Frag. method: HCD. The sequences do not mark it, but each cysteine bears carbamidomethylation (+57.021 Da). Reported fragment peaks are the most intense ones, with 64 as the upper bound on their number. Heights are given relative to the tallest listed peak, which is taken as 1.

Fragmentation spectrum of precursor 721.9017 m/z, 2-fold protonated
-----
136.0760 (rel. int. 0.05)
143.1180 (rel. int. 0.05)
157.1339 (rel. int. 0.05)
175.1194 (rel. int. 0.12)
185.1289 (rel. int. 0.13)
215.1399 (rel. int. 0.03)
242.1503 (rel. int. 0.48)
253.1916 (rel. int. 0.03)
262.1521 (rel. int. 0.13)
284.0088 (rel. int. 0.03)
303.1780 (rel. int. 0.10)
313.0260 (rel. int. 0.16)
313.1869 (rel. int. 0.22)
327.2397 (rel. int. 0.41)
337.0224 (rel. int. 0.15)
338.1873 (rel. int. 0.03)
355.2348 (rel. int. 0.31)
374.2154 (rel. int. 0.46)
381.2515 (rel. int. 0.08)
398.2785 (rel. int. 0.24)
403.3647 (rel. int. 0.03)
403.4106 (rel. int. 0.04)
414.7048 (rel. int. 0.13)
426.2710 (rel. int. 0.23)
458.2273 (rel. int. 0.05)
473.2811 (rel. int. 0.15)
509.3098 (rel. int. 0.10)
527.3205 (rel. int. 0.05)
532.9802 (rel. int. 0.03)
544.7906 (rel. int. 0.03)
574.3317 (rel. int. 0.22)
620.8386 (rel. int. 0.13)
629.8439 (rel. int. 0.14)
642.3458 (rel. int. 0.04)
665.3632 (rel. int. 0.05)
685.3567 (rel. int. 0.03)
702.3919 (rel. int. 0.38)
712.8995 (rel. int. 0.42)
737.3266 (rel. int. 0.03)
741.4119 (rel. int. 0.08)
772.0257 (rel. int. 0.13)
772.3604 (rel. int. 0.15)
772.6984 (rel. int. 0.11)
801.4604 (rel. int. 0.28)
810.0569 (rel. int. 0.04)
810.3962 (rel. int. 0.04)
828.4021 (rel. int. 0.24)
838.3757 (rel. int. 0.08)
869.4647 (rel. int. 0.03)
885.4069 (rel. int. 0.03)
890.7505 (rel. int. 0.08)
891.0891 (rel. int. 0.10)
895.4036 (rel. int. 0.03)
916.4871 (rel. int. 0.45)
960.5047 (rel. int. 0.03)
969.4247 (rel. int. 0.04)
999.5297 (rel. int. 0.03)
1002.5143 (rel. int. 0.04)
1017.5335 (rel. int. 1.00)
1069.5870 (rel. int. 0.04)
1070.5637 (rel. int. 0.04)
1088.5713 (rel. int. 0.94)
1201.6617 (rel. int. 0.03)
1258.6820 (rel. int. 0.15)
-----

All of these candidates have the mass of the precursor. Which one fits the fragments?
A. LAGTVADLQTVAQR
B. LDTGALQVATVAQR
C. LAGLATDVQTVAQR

Answer: C
The matched b and y ions number 15 for A, 9 for B and 23 for C.

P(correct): 0.99
Identified fragments: a2 = 157.13, y1 = 175.12, b2 = 185.13, b3 = 242.15, y2 = 303.18, internal AGLA = 313.19, a4 = 327.24, b4 = 355.23, y3 = 374.22, a5 = 398.28, b5 = 426.27, y4 = 473.28, b6-H2O = 509.31, b6 = 527.32, y10^2+ = 544.79, y5 = 574.33, y12-H2O^2+ = 620.84, y12^2+ = 629.84, b7 = 642.35, y13^2+ = 665.36, y6 = 702.39, prec-H2O^2+ = 712.90, b8 = 741.41, y7 = 801.46, y8 = 916.49, y9-H2O = 999.53, y9 = 1017.53, b11 = 1069.59, y10-H2O = 1070.56, y10 = 1088.57, y11 = 1201.66, y12 = 1258.68